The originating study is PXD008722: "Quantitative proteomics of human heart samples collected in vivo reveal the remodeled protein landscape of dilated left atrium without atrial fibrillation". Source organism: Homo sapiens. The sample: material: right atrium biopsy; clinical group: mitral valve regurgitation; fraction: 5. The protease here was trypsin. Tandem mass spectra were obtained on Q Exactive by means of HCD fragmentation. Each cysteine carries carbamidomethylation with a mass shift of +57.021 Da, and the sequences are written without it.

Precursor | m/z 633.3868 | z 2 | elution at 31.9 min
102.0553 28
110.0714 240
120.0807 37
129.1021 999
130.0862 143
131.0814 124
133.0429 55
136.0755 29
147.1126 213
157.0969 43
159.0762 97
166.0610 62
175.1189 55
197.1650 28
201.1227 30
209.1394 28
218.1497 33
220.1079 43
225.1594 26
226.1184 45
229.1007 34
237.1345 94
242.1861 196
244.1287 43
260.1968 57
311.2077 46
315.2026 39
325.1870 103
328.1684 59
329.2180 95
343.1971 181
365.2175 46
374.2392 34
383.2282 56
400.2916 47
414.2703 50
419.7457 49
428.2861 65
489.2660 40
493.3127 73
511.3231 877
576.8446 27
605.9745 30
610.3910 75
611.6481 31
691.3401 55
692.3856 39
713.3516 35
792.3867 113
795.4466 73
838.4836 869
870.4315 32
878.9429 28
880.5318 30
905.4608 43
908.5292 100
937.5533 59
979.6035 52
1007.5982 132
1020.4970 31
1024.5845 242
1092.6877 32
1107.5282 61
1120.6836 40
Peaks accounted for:
y1	147.1126
y2	260.1968
y4	414.2703
y5	511.3231
y6	610.3910
y8	838.4836
y8++	419.7457
y9	937.5533
y10	1024.5845
y11++	576.8446
b2	242.1861
b3	329.2180
b4	428.2861
y1-H2O	129.1021
y1-NH3	130.0862
b2-NH3	225.1594
b3-H2O	311.2077
a4	400.2916
int. PM	229.1007
int. KSV	315.2026
int. VPM	328.1684
int. PPGI	365.2175
Leading candidate: LKSVPMVPPGIK (confident)
Modified residues: none
Monoisotopic mass: 1264.7577 Da
Bonds covered: 9 of 11
Protein: Lumican (LUM, P51884)
Protein's organism: Homo sapiens
Neutral mass: 1264.759 Da
Residues the ladder does not order: P5-M6, P9-G10